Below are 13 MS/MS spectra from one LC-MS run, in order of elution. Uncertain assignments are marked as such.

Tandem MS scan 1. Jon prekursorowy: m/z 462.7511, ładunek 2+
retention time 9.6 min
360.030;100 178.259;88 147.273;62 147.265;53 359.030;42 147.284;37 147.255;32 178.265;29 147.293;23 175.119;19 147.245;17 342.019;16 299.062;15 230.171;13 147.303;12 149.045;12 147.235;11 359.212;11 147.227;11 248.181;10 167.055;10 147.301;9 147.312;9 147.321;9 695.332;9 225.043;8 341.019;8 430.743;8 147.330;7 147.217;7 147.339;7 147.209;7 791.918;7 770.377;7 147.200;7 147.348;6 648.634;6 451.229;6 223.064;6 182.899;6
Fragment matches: -
Candidate peptides: none found

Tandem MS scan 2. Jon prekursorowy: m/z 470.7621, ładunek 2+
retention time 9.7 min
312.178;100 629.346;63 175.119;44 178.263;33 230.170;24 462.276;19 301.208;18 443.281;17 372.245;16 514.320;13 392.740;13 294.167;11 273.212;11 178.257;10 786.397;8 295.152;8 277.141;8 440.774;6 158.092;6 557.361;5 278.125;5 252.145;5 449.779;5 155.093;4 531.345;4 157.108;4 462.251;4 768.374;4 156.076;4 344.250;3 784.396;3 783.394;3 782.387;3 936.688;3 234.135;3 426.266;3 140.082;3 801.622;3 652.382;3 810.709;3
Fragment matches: y(1) +R 175.119, y(2) +H 312.178, b(1) +[TMT6plex]-A 301.208, b(2) +A 372.245, b(3) +A 443.281, b(4) +A 514.320, b(5) +D 629.346, y(1)-18 157.108, y(1)-17 158.092, y(2)-18 294.167, y(2)-17 295.152, a(1) 273.212, a(2) 344.250, p-17^2+ 462.251, cleaved tag 230.170
Candidate peptides:
1. [TMT6plex]-AAAADHR (0.85)
Molecular formula: C36[13C]4H66N13[15N]O12 | Explained intensity: 68% | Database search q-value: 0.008 | Source protein: Elongation factor G, mitochondrial (Gfm1, G3I518)

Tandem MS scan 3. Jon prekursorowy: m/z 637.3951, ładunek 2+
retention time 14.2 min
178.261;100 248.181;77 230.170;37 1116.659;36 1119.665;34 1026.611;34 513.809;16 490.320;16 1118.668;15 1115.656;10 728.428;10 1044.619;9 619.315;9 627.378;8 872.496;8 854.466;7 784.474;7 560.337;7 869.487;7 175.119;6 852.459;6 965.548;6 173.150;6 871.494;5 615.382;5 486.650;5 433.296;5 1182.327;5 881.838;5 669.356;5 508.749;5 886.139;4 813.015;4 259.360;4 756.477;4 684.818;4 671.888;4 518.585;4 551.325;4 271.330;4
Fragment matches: -
Candidate peptides: unidentified

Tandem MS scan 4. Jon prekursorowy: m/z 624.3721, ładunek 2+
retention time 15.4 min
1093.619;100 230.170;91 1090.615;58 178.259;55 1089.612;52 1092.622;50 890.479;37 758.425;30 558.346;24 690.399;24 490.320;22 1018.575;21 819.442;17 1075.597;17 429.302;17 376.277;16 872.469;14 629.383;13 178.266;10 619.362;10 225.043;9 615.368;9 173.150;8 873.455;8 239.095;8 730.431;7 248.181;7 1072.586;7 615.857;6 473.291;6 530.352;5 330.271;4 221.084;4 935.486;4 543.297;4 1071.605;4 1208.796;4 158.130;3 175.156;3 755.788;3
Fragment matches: y(1) +K[TMT6plex] 376.277, y(2) +N 490.320, y(3) +E 619.362, b(4) 629.383, b(5) +E 758.425, b(6) +N 872.469, y(2)-17 473.291, a(5) 730.431, p-18^2+ 615.368, p-17^2+ 615.857, cleaved tag 230.170
Candidate peptides:
1. [TMT6plex]-GTQIENK[TMT6plex] (0.35)

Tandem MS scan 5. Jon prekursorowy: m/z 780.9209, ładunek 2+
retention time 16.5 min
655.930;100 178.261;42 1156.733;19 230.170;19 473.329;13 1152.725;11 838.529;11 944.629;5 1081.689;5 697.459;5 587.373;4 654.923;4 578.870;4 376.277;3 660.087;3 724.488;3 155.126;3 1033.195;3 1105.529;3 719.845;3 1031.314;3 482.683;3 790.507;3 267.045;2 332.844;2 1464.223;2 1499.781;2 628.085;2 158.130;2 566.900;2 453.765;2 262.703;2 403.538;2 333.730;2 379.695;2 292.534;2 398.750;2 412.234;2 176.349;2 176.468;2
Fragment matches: -
Candidate peptides: no reliable match

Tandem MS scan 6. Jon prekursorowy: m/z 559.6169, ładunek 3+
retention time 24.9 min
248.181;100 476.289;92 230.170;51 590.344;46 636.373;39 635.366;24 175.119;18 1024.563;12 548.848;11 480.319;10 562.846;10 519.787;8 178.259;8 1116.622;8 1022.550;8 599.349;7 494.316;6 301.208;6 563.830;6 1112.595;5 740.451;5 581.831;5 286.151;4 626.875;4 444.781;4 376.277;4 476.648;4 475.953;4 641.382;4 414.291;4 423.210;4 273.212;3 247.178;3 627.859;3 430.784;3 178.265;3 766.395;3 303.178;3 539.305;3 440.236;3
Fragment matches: -
Candidate peptides: unknown

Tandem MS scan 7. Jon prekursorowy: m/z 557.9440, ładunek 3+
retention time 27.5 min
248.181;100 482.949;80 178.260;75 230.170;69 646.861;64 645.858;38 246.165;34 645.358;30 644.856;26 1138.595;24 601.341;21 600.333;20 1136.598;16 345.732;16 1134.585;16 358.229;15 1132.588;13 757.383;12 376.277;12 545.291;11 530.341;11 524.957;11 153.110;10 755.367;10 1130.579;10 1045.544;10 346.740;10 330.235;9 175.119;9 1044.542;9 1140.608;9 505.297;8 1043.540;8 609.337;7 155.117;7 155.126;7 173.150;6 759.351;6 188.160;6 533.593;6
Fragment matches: -
Candidate peptides: unidentified

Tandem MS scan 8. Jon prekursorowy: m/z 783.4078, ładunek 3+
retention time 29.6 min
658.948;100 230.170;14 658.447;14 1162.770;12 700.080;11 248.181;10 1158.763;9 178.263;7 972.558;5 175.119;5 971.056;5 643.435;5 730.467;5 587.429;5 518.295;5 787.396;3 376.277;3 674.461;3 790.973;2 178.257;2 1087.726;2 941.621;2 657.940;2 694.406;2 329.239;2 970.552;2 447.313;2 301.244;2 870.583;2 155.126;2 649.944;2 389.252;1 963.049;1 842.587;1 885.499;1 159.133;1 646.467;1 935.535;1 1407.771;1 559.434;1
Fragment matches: -
Candidate peptides: no peptide assigned

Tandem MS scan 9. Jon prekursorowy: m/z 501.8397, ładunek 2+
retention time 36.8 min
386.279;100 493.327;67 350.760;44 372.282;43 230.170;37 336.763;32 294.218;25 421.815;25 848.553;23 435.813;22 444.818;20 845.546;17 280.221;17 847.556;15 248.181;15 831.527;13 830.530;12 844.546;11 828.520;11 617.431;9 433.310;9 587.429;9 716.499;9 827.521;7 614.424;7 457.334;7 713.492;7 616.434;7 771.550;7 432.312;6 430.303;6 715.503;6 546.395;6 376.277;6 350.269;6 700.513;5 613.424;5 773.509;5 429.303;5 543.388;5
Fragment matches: -
Candidate peptides: none found

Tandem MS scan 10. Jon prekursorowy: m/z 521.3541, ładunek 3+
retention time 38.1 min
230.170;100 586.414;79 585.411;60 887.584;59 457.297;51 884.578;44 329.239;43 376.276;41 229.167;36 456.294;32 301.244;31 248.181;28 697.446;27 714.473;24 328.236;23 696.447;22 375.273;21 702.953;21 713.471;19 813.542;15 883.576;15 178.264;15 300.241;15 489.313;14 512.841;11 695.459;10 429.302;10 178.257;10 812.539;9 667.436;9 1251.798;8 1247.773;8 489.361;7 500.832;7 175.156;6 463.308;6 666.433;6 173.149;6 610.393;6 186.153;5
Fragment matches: -
Candidate peptides: no reliable match

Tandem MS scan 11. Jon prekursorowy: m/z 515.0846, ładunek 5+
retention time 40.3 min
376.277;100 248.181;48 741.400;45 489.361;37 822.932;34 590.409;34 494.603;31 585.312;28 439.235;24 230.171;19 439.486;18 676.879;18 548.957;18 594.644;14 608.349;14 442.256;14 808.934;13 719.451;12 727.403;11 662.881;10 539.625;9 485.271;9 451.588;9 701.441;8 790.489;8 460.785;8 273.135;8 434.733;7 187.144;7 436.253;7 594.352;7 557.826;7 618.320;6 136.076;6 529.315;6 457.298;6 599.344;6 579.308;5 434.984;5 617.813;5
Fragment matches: -
Candidate peptides: unassigned

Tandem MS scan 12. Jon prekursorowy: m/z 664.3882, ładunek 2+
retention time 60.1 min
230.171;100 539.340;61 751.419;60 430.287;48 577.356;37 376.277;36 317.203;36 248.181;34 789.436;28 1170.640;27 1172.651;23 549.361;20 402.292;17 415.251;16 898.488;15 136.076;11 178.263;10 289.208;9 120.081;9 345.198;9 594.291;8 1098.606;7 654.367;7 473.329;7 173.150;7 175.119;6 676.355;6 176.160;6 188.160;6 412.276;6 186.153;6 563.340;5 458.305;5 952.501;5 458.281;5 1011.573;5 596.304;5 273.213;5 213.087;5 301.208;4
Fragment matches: y(1) +K[TMT6plex] 376.277, y(2) +Y 539.340, y(3) +D 654.367, y(4) +P 751.419, y(5) +F 898.488, y(6) +L 1011.573, b(1) +[TMT6plex]-S 317.203, b(2) +L 430.287, b(3) +F 577.356, b(5) +PD 789.436, b(6) +Y 952.501, b(2)-18 412.276, a(1) 289.208, a(2) 402.292, a(3) 549.361, int. PD 213.087, imm(F) 120.081, imm(Y) 136.076, cleaved tag 230.171
Candidate peptides:
1. [TMT6plex]-SLFPDYK[TMT6plex] (0.90)
Molecular formula: C58[13C]8H100N10[15N]2O16 | Explained intensity: 71% | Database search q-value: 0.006

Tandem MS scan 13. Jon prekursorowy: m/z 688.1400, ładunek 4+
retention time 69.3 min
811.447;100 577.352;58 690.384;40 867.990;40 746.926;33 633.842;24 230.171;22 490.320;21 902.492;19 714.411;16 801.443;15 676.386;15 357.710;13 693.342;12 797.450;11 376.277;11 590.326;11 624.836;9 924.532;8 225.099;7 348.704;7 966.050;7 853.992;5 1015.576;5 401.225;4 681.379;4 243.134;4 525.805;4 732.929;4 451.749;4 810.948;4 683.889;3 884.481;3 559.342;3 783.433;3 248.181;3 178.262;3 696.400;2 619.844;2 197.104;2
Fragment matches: y(8) 902.492, y(8)^2+ 451.749, y(9) +L 1015.576, b(11)^2+ 811.447, b(12)^2+ +L 867.990, b(13)^2+ +L 924.532, p-17^4+ 683.889, cleaved tag 230.171
Candidate peptides:
1. [TMT6plex]-ASLLSTMGC[Carbamidomethyl]K[TMT6plex]NLLGLGQQMLR (0.30)

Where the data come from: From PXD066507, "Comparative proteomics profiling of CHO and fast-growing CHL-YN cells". The specimen is from Cricetulus griseus. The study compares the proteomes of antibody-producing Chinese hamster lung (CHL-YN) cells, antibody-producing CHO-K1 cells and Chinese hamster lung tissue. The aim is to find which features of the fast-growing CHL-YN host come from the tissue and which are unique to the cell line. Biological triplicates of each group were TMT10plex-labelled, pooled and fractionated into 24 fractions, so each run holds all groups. Sample conditions: tmt channels: CHO-K1-IgG cells, CHL-YN-IgG cells, lung tissue (triplicates); fraction: 24. Digestion enzyme: trypsin. Recorded with HCD fragmentation (instrument: Orbitrap Fusion Lumos).